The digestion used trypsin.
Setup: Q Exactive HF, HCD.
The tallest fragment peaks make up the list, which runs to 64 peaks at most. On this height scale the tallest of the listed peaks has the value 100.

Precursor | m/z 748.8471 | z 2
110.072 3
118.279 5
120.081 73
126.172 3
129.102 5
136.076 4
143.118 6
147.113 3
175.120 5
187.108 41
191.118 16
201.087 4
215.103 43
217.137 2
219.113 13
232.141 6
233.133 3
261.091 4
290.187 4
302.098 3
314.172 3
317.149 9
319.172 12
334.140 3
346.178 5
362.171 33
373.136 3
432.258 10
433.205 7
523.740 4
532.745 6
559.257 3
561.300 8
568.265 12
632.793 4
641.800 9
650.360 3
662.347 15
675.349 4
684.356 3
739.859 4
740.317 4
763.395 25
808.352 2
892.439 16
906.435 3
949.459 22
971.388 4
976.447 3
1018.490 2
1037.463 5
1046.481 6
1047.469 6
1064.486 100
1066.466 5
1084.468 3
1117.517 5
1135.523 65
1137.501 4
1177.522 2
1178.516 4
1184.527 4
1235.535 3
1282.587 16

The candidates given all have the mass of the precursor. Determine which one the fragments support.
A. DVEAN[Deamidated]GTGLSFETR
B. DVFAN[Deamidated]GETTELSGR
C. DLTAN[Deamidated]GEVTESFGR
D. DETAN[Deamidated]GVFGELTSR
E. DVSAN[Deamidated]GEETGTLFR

B, which is DVFAN[Deamidated]GETTELSGR. Matching the b and y ions to the spectrum gives 4 for A, 19 for B, 2 for C, 3 for D and 4 for E.

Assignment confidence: high
Explained peaks:
175.120  y1
232.141  y2
319.172  y3
432.258  y4
561.300  y5
662.347  y6
763.395  y7
892.439  y8
949.459  y9
1064.486  y10
532.745  y10++
1135.523  y11
568.265  y11++
1282.587  y12
641.800  y12++
215.103  b2
362.171  b3
433.205  b4
1178.516  b11
1046.481  y10-H2O
1047.469  y10-NH3
523.740  y10-H2O++
1117.517  y11-H2O
559.257  y11-H2O++
632.793  y12-H2O++
187.108  a2
191.118  int. FA-CO
219.113  int. FA
302.098  int. N[Deamidated]GE
334.140  int. FAN[Deamidated]
373.136  int. AN[Deamidated]GE
120.081  immonium F